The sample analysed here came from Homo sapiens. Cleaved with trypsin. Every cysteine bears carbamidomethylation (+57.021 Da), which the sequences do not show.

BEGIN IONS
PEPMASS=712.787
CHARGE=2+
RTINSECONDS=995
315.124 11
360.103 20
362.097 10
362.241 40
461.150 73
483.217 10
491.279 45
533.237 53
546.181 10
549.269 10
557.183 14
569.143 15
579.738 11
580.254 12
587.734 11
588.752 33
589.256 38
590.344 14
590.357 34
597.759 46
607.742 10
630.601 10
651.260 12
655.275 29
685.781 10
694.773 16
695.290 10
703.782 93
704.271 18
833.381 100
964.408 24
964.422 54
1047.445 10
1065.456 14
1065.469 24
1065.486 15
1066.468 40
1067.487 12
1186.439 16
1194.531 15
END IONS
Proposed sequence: DDETMY[Phospho]VESKK, 0.99
Mods: phosphorylation on Y6; Elemental formula: C56H90N13O26PS; Calculated monoisotopic mass: 1423.5578 Da; Share of listed intensity explained: 69%; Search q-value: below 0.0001; Protein: Actin-related protein 2/3 complex subunit 2 (ARPC2, O15144); Protein positions: 148-158; Observed mass: 1423.559 Da; Residues the ladder does not order: S9-K11
Peak annotations:
b3 360.103
y3 362.241
b4 461.150
y4 491.279
y8(2+) 533.237
y9-18(2+) 588.752
y9-17(2+) 589.256
y5 590.357
y9(2+) 597.759
y10(2+) 655.275
precursor-18(2+) 703.782
precursor-17(2+) 704.271
y6 833.381
y7 964.422
y8-18 1047.445
y8 1065.469
y9 1194.531